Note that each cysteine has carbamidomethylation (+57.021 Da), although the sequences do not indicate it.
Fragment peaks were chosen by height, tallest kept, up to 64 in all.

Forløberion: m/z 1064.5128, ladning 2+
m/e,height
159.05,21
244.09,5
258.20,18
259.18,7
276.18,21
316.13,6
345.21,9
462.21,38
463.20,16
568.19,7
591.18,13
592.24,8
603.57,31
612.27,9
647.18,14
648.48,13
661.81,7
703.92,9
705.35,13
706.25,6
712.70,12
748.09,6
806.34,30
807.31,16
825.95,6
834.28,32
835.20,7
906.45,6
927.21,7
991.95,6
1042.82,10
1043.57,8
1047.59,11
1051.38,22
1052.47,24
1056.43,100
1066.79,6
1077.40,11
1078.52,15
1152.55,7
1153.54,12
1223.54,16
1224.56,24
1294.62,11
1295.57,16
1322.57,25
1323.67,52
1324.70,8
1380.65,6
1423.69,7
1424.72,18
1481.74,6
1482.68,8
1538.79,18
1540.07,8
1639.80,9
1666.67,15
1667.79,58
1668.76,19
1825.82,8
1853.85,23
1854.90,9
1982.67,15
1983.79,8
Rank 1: RTFLETSTDTAVTNEWEK - 99%
Elemental formula: C92H142N24O34; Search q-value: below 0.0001; Protein: Band 4.1-like protein 3 (EPB41L3, Q9Y2J2); Location: 740-757; Precursor neutral mass: 2127.011 Da
Peak assignments:
m/z 276.18: y2
m/z 462.21: y3
m/z 591.18: y4
m/z 705.35: y5
m/z 806.34: y6
m/z 1077.40: y9
m/z 1380.65: y12
m/z 1481.74: y13
m/z 258.20: b2
m/z 647.18: b5
m/z 1051.38: b9
m/z 1152.55: b10
m/z 1223.54: b11
m/z 612.27: b11++
m/z 1322.57: b12
m/z 661.81: b12++
m/z 1423.69: b13
m/z 1666.67: b15
m/z 834.28: b15++
m/z 1853.85: y16-NH3
m/z 1294.62: a12
m/z 1056.43: parent-NH3++
m/z 159.05: imm W
m/z 463.20: y3 M+1
m/z 706.25: y5 M+1
m/z 1854.90: y16-NH3 M+1

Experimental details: The study covers Homo sapiens and Human coronavirus OC43. The study maps the subcellular location of human proteins by immuno-capture of organelles and subcellular structures from HEK293 cells carrying CRISPR-introduced endogenous tags, followed by mass spectrometry. It also profiles how protein localization changes after infection with coronavirus OC43. A centrifugation-based nuclear/organelle/cytosol fractionation complements the immunoprecipitations. Cleavage enzyme: trypsin. Run on Orbitrap Fusion Lumos, fragmented with HCD. Low-resolution MS/MS; allow 0.5 m/z on fragment masses.